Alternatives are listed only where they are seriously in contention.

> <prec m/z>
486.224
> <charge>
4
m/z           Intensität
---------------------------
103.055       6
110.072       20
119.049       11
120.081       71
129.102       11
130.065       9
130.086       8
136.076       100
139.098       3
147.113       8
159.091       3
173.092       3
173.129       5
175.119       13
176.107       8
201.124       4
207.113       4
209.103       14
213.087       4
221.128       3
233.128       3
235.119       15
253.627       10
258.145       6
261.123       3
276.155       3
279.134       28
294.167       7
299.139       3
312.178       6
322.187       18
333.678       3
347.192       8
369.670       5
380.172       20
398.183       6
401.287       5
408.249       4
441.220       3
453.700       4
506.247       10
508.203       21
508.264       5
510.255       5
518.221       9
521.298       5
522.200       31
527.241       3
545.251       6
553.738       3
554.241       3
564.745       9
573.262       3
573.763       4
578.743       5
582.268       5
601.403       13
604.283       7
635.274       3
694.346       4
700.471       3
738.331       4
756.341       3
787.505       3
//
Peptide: HPYFYAPELLYYAEK with a calcium ion in place of two protons (+37.947 Da) (unlocalised), 0.90
Protein: Albumin (Alb, P02770); Organism: Rattus norvegicus
Explained peaks:
136.076,Imm-Y
120.081,Imm-F
522.200,b8²⁺
110.072,Imm-H
380.172,b3-H2O
235.119,b2
129.102,y1-H2O
147.113,y1
130.086,y1-NH3
347.192,y3
258.145,y2-H2O
398.183,b3
545.251,b4
510.255,y4
578.743,b9²⁺
582.268,y9²⁺
573.763,y9-H2O²⁺ isotope
527.241,b4-H2O
573.262,y9-H2O²⁺
233.128,PY-CO internal
276.155,y2
261.123,PY internal

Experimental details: Sampled organism(s): Rattus norvegicus. Sample conditions: method: nanoLC-MS/MS, data-dependent acquisition, label-free. The sample was digested using trypsin.